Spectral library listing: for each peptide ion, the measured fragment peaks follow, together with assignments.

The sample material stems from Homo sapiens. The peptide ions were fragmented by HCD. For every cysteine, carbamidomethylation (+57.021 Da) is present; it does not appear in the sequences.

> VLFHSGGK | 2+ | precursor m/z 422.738
110.071 15 imm. H
120.081 17 imm. F
122.081 1
129.066 4
129.102 28 y1-H2O+
130.086 8 y1-NH3+
136.076 12
147.113 14 y1+
166.061 2
175.119 9
185.165 75 a2+
186.087 2
186.124 2 y2-H2O+
187.144 2
197.128 2
201.123 2
204.134 5 y2+
213.160 29 b2+
215.139 2
225.098 6 int(HS)
233.165 2
243.127 7 y5++
257.141 3 int(FH-CO)
261.156 9 y3+
268.108 2
285.134 16 int(FH)
288.202 4
307.656 2 y6-H2O++
316.661 22 y6++
330.176 2 y4-H2O+
348.187 46 y4+
354.158 2
357.150 4
363.217 2
363.719 4
372.163 7
373.204 24 y7++
398.218 5 int(LFH)
415.206 2
417.245 2
446.233 2
467.236 8 y5-H2O+
472.288 5
475.321 2
485.246 39 y5+
500.267 1
503.294 1
504.224 3
545.264 3
550.284 2
559.318 2
593.253 4
596.302 3
597.301 4
599.300 4
602.357 5
604.360 2
614.304 10 y6-H2O+
616.335 1
632.315 100 y6+
660.392 4
706.341 2
727.389 2 y7-H2O+
745.397 32 y7+
Probability correct: 99%